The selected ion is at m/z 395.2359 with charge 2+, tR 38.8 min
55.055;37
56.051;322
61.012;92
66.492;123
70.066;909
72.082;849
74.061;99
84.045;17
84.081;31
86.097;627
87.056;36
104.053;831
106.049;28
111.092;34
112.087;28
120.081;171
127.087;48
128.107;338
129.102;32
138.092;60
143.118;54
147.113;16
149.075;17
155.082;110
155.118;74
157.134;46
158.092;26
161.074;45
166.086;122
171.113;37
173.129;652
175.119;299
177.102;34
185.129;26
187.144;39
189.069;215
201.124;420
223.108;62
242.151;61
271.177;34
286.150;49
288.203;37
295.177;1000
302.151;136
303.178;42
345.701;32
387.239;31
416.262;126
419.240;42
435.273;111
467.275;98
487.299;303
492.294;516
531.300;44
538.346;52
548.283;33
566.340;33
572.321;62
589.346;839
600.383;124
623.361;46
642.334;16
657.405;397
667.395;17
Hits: {"VTPGFIR": 0.99}
Modified residues: none
Theoretical neutral mass: 788.4545 Da
Error: +3.5 ppm
Protein match: Metal-dependent carboxypeptidase (Pden_3700, A1B8C3)
Residues: 331-337
Species: Paracoccus denitrificans
Measured neutral mass: 788.457 Da
Order not fixed by the main ion series: none
Fragment ions: 175.119 = y1; 288.203 = y2; 435.273 = y3; 492.294 = y4; 589.346 = y5; 295.177 = y5(2+); 345.701 = y6(2+); 201.124 = b2; 158.092 = y1-NH3; 271.177 = y2-NH3; 572.321 = y5-NH3; 173.129 = a2; 127.087 = internal-PG-CO; 155.082 = internal-PG; 70.066 = imm(P); 72.082 = imm(V); 74.061 = imm(T); 86.097 = imm(L/I); 112.087 = imm(R-NH3); 120.081 = imm(F)
Further peaks fit a co-eluting peptide: MGLALQR (2+, m/z 394.73): 189.069 = b2; 302.151 = b3; 303.178 = y2; 416.262 = y3; 487.299 = y4; 600.383 = y5; 657.405 = y6

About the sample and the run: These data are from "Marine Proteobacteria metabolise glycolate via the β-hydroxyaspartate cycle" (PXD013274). Organism(s): Paracoccus denitrificans PD1222. Cleaved with trypsin. Measured on Q Exactive.